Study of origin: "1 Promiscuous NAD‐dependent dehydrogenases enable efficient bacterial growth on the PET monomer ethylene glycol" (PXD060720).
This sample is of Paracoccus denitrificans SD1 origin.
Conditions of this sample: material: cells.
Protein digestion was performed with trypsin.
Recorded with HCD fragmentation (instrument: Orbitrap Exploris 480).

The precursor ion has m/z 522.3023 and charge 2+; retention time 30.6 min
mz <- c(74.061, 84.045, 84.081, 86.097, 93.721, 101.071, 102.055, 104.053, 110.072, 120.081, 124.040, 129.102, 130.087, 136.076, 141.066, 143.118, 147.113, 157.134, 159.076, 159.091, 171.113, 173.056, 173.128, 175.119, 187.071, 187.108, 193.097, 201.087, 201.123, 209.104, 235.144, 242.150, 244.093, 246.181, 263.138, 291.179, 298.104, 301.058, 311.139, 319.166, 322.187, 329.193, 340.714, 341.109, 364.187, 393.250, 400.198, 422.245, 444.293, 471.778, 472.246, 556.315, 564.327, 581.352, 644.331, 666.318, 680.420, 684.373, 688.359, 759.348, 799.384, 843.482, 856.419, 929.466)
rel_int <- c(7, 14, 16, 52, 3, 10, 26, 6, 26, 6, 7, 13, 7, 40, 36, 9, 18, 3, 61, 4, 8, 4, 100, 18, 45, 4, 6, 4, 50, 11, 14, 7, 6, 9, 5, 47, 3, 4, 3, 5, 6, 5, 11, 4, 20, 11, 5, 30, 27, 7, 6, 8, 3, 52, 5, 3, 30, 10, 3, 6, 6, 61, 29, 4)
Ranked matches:
1. TVYVHGLVR [99%]
Mods: none | Bonds covered: 6 of 8 | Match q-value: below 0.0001 | Order not shown by the fragments: G6-V8
Peak assignments: 74.061 (a(1)) | 86.097 (imm(L/I)) | 110.072 (imm(H)) | 136.076 (imm(Y)) | 143.118 (int(GL-CO)) | 171.113 (int(GL)) | 173.128 (a(2)) | 175.119 (y(1)) | 201.123 (b(2)) | 235.144 (int(VY-CO)) | 263.138 (int(VY)) | 291.179 (y(5)²⁺) | 340.714 (y(6)²⁺) | 364.187 (b(3)) | 400.198 (int(YVH)) | 422.245 (y(7)²⁺) | 444.293 (y(4)) | 471.778 (y(8)²⁺) | 564.327 (y(5)-NH3) | 581.352 (y(5)) | 680.420 (y(6)) | 843.482 (y(7))